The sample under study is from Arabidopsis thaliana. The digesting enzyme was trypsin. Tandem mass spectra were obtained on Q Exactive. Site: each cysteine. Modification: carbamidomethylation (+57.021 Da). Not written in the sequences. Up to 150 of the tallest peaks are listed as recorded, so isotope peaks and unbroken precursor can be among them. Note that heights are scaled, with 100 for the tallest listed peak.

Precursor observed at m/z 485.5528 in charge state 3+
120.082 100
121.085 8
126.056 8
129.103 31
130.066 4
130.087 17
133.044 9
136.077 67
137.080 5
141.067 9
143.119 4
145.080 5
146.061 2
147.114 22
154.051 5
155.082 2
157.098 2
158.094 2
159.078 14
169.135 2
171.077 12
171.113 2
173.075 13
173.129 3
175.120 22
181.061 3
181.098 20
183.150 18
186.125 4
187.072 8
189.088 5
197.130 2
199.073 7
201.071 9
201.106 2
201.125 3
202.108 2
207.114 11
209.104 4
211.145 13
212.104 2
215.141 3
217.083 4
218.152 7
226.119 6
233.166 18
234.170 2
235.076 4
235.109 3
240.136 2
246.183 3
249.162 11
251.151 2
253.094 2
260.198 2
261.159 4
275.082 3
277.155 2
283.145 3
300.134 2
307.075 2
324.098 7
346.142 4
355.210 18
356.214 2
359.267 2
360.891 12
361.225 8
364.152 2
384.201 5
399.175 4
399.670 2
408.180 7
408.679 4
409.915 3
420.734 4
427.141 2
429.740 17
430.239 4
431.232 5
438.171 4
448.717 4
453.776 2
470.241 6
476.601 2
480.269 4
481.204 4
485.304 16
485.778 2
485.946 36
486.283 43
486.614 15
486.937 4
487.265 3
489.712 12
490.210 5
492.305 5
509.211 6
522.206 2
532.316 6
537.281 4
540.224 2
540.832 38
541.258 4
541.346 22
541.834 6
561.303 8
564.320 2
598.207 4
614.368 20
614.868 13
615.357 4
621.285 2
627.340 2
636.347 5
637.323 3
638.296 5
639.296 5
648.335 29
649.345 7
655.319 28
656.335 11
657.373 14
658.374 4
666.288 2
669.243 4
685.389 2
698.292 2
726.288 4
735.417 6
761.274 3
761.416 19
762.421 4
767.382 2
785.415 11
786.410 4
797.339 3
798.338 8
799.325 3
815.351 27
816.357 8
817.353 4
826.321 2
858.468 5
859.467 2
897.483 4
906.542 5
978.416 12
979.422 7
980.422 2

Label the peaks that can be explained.
147.114 y1 +K, 218.152 y2 +A, 355.210 y3 +H, 470.241 y4 +D, 655.319 y6 +NA, 815.351 y7 +C, 408.180 y7^2, 978.416 y8 +Y, 489.712 y8^2, 217.083 b2 +ES, 364.152 b3 +F, 129.103 y1-H2O, 130.087 y1-NH3, 201.125 y2-NH3, 638.296 y6-NH3, 797.339 y7-H2O, 399.175 y7-H2O^2, 399.670 y7-NH3^2, 481.204 y8-NH3^2, 199.073 b2-H2O, 346.142 b3-H2O, 189.088 a2, 120.082 immonium F, 133.044 immonium C(cam), 136.077 immonium Y, 121.085 immonium F iso1, 137.080 immonium Y iso1, 356.214 y3 iso1, 408.679 y7^2 iso1, 490.210 y8^2 iso1, 816.357 y7 iso1, 817.353 y7 iso2, 979.422 y8 iso1, 980.422 y8 iso2

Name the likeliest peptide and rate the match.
{"ESFIYCNADHAK": "almost certain, 99%"}

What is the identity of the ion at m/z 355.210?
At m/z 355.210: y3, corresponding to the last 3 residues (HAK), charge 1+.